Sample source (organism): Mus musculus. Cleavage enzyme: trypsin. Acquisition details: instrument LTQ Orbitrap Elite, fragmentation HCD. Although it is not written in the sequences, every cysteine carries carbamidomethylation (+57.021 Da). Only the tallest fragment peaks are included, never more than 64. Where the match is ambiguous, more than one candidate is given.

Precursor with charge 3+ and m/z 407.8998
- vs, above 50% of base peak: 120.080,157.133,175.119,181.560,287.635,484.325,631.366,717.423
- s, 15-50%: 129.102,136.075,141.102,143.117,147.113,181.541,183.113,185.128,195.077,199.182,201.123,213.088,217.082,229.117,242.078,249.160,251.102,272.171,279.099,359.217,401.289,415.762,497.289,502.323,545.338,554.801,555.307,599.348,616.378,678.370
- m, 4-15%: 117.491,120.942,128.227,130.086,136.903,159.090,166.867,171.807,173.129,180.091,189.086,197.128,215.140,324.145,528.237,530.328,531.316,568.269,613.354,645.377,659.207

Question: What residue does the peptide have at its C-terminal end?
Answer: Residue: arginine (R).

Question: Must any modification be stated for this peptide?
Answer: No, none to report.

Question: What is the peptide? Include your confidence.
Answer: LDYITAEIKR
Probability correct: 99%

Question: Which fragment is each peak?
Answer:
717.423  y_6
175.119  y_1
136.075  imm(Y)
201.123  a_2
497.289  y_8^2
229.117  b_2
359.217  y_6^2
545.338  y_4
599.348  y_5-NH3
555.307  y_9^2 M+1
554.801  y_9^2
616.378  y_5
415.762  y_7^2

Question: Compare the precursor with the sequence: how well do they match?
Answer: From the calculated m/z, 407.8994, an error of +0.9 ppm follows.

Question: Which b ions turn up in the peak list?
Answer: b2.